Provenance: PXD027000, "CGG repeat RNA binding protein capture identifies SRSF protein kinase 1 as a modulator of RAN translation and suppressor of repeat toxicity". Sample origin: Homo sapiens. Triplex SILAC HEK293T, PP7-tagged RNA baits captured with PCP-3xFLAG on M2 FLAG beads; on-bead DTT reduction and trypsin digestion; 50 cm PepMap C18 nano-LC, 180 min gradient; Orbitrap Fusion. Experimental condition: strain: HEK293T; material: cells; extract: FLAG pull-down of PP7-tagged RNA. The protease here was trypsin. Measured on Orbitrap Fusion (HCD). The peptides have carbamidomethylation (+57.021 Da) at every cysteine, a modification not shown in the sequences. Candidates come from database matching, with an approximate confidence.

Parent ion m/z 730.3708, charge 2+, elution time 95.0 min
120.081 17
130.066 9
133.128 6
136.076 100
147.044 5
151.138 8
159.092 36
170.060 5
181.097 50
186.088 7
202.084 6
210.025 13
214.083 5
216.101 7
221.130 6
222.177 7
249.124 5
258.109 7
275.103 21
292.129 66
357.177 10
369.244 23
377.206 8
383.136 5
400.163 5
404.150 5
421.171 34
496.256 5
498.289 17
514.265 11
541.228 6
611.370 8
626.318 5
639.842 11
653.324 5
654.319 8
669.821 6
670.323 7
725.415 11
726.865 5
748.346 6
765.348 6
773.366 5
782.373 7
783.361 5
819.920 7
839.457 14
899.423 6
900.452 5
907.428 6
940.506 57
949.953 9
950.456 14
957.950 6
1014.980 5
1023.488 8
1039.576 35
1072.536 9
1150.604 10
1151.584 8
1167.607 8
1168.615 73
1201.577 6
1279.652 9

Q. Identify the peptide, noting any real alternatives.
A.
  YQEVTNNLEFAK(+4) (99%)

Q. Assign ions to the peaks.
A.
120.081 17 Imm-F
130.066 9 ?
133.128 6 y1-18
136.076 100 Imm-Y
147.044 5 ?
151.138 8 y1
159.092 36 ?
170.060 5 ?
181.097 50 ?
186.088 7 ?
202.084 6 ?
210.025 13 ?
214.083 5 ?
216.101 7 ?
221.130 6 ?
222.177 7 y2
249.124 5 ?
258.109 7 QE internal
275.103 21 b2-17
292.129 66 b2
357.177 10 QEV internal
369.244 23 y3
377.206 8 ?
383.136 5 ?
400.163 5 ?
404.150 5 b3-17
421.171 34 b3
496.256 5 ?
498.289 17 y4
514.265 11 ?
541.228 6 ?
611.370 8 y5
626.318 5 ?
639.842 11 y11-18(2+)
653.324 5 ?
654.319 8 ?
669.821 6 ?
670.323 7 ?
725.415 11 y6
726.865 5 ?
748.346 6 ?
765.348 6 ?
773.366 5 ?
782.373 7 ?
783.361 5 ?
819.920 7 ?
839.457 14 y7
899.423 6 ?
900.452 5 ?
907.428 6 ?
940.506 57 y8
949.953 9 ?
950.456 14 ?
957.950 6 ?
1014.980 5 ?
1023.488 8 ?
1039.576 35 y9
1072.536 9 ?
1150.604 10 y10-18
1151.584 8 y10-17
1167.607 8 ?
1168.615 73 y10
1201.577 6 ?
1279.652 9 y11-17

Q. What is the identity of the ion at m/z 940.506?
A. m/z 940.506 corresponds to y8, i.e. the last 8 residues (TNNLEFAK), charge 1+.

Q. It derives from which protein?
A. Caprin-1 (CAPRIN1, Q14444), residues 99 to 110.

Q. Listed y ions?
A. y1, y2, y3, y4, y5, y6, y7, y8, y9 and y10.

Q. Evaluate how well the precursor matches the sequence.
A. Referenced to the computed m/z of 730.3719, the error is -1.5 ppm.